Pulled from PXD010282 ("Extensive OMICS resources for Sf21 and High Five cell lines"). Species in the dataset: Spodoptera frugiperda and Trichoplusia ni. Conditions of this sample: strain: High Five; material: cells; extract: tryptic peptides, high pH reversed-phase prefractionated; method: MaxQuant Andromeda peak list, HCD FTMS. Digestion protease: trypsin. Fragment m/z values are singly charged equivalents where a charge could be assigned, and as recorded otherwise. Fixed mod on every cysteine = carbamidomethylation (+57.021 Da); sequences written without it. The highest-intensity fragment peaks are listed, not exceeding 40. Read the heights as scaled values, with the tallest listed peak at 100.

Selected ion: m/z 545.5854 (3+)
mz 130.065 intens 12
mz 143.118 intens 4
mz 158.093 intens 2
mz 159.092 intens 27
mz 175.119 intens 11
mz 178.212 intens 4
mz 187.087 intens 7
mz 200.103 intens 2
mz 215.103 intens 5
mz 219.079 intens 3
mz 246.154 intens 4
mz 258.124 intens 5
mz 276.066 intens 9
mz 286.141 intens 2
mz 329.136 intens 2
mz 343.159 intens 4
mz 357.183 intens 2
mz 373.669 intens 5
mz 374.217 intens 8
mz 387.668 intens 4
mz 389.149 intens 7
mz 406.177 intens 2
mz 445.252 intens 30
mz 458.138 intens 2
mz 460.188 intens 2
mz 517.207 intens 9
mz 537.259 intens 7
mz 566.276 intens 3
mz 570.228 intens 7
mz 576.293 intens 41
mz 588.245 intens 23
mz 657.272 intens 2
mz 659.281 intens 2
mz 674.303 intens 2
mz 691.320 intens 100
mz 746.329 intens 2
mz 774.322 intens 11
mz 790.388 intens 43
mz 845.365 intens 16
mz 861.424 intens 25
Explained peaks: y1-NH3 at 158.093, Imm-W at 159.092, y1 at 175.119, int. QA at 200.103, int. VD at 215.103, y2 at 246.154, int. AW at 258.124, b2 at 276.066, int. AVD at 286.141, y3 at 374.217, b3 at 389.149, y4 at 445.252, b4 at 517.207, y5 at 576.293, b5 at 588.245, y6 at 691.320, a6 at 746.329, b6 at 774.322, y7 at 790.388, b7 at 845.365, y8 at 861.424
Peptide: CDLQAWAVDMAQAR (99%)
PTMs: only the fixed ones | Chemical formula: C68H107N21O22S2 | Matched intensity: 83% | Bonds covered: 12 of 13 | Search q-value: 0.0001 | Observed mass: 1633.734 Da